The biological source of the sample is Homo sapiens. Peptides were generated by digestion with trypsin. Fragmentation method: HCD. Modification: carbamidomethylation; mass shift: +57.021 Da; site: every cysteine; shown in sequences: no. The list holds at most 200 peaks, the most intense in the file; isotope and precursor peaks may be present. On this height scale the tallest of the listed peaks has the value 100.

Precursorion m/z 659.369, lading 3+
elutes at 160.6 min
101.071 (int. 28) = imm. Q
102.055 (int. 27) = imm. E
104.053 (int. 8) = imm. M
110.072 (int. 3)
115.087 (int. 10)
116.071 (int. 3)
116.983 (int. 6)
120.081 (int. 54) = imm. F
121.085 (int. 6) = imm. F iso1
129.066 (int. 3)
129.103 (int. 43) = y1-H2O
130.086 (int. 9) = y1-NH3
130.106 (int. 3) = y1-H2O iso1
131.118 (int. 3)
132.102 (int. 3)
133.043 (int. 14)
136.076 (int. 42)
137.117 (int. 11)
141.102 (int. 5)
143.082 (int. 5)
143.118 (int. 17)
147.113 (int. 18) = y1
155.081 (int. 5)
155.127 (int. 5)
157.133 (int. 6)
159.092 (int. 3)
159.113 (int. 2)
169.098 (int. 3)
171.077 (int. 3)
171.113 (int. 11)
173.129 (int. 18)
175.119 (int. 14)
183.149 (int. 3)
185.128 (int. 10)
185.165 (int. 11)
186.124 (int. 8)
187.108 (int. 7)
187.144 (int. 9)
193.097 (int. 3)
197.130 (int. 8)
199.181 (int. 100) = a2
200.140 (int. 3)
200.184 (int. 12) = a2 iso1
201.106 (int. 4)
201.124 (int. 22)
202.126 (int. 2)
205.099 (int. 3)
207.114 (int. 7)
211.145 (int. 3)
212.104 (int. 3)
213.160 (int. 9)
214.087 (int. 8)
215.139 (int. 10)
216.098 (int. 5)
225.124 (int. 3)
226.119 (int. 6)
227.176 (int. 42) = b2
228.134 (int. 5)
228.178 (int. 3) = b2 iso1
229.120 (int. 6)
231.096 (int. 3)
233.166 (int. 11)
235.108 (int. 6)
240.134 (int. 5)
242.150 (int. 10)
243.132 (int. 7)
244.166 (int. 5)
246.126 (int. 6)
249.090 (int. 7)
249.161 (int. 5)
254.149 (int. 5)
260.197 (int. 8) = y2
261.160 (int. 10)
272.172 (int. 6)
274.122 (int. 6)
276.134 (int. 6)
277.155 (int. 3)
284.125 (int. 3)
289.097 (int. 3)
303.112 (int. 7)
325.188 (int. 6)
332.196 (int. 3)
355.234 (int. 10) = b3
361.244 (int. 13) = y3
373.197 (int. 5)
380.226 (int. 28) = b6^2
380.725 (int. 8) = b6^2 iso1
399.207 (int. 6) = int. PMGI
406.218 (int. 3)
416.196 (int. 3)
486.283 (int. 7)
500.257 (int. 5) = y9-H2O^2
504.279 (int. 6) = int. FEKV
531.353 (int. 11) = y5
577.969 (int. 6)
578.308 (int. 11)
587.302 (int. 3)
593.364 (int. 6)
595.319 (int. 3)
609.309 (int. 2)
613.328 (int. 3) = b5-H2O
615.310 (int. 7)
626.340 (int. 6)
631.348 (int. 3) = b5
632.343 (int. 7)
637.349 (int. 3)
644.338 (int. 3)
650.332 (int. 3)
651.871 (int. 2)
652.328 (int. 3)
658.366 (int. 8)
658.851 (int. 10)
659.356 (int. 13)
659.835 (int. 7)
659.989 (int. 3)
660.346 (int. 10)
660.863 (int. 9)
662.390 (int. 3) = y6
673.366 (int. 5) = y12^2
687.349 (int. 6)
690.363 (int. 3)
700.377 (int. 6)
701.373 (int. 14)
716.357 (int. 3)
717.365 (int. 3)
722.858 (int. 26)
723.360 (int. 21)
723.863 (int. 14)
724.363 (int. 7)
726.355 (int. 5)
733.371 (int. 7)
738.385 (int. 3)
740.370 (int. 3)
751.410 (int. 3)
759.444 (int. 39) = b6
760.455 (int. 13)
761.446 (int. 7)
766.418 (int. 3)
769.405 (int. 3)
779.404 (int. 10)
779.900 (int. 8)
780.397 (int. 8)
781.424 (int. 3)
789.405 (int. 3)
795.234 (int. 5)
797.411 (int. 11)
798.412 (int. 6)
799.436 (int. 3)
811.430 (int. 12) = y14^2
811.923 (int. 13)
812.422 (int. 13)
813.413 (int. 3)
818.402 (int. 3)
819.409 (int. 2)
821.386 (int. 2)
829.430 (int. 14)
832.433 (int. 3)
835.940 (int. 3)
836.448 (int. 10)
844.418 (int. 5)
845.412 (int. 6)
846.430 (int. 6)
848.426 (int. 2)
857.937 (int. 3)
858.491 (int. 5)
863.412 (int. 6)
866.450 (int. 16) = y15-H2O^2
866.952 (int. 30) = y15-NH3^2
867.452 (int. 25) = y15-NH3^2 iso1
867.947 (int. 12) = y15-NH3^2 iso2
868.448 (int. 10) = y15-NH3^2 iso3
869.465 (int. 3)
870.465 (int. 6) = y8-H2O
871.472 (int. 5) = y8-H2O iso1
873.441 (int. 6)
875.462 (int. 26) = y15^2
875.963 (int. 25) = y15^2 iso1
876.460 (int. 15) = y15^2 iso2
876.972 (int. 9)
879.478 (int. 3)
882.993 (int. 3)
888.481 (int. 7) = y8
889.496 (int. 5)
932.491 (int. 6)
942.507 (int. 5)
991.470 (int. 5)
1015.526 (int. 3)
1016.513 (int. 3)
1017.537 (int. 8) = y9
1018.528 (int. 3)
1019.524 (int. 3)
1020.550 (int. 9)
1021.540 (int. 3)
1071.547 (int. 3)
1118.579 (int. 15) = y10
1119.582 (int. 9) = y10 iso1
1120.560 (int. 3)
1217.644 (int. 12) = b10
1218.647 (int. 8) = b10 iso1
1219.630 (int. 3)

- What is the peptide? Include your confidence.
  LIQFEKVTEEPMGITLK
Reliability: 99%

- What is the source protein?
  55 kDa erythrocyte membrane protein (MPP1, Q00013), residues 71 to 87.